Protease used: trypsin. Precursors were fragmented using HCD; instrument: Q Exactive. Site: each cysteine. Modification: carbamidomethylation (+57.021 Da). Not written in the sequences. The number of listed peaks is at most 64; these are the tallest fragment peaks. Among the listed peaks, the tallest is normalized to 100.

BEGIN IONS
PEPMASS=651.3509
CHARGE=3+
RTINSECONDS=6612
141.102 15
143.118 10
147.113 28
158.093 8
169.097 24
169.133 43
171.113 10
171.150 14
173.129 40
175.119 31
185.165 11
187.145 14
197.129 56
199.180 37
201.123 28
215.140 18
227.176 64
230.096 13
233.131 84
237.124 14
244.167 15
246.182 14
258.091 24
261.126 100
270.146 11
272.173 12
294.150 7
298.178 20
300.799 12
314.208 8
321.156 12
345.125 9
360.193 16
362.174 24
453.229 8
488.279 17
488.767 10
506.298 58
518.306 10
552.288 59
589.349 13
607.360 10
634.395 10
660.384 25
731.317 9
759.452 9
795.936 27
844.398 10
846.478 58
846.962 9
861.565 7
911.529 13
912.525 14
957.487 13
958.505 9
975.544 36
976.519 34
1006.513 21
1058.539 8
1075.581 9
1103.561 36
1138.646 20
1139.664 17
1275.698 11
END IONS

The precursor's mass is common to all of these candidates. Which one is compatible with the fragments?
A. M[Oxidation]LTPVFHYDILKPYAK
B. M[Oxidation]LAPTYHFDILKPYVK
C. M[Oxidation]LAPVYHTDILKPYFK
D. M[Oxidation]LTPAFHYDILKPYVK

D fits best. b and y ions that find a matching peak: 5 for A, 6 for B, 3 for C and 9 for D.

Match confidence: 99%
Ions assigned: y(1) = 147.113 | y(2) = 246.182 | y(4) = 506.298 | y(5) = 634.395 | y(9) = 1138.646 | y(10) = 1275.698 | y(13)++ = 795.936 | b(2) = 261.126 | b(3) = 362.174 | b(2)-CH4SO = 197.129 | b(3)-CH4SO = 298.178 | a(2) = 233.131 | precursor++ = 976.519 | TPA internal = 270.146 | PYV internal = 360.193 | PAFHYD internal = 731.317